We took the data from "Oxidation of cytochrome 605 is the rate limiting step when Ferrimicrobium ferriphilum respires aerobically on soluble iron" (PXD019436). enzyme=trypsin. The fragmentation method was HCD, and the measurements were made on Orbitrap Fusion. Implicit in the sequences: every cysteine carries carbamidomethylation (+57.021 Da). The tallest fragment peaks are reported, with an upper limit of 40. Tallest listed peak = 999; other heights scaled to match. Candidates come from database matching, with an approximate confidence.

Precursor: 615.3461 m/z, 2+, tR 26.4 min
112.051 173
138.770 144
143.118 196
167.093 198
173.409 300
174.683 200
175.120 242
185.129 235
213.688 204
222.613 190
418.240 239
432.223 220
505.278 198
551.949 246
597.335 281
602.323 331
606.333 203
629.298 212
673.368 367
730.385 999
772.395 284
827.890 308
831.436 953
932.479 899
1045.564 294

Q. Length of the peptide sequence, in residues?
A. A total of 13 residues.

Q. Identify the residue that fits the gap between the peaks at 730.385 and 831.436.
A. Delta = 101.051; match: threonine (T) (residue mass 101.048).

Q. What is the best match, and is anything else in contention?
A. LALTTGAVAGEAR
P(correct): 99%

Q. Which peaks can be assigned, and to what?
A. y1 (175.12), y4 (432.22), y6 (602.32), y7 (673.37), y8 (730.39), y9 (831.44), y10 (932.48), y11 (1045.56), b2 (185.13), prec-H2O(2+) (606.33)